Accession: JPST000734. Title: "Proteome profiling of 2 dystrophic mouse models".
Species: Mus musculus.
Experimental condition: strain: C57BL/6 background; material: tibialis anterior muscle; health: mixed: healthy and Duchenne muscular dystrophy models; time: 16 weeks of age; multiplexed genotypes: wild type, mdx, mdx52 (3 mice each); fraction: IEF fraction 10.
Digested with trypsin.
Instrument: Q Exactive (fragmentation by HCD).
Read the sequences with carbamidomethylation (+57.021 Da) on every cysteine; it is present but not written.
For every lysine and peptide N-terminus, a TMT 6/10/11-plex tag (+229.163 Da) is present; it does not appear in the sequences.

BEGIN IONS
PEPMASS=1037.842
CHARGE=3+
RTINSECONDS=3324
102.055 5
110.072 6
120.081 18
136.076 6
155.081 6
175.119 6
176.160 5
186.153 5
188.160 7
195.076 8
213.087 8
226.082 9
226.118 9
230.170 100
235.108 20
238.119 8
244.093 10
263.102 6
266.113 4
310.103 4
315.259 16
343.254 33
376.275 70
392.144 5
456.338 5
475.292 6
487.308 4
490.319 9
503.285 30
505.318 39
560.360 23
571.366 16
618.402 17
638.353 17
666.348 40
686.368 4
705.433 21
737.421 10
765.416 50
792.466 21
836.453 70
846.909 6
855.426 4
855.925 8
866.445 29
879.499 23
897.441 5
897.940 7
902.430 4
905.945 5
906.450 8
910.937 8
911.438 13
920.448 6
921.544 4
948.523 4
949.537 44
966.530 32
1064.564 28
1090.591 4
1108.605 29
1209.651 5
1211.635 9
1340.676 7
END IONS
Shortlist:
* LCYVALDFEQEM[Oxidation]ATAASSSSLEKS (99%)
Explained intensity: 60%
Stretches of unproven order: Q10-S17, L21-S24
What each peak is: imm(E) = 102.055, imm(F) = 120.081, imm(Y) = 136.076, cleaved tag = 230.170, int DF-CO = 235.108, int DF = 263.102, a(1) = 315.259, b(1) = 343.254, int DFE = 392.144, a(2) = 475.292, int EK = 487.308, b(2) = 503.285, a(3) = 638.353, b(3) = 666.348, y(4) = 705.433, a(4) = 737.421, b(4) = 765.416, y(5) = 792.466, b(5) = 836.453, y(6) = 879.499, a(6) = 921.544, y(7)-H2O = 948.523, b(6) = 949.537, y(7) = 966.530, b(7) = 1064.564, b(8) = 1211.635, b(9) = 1340.676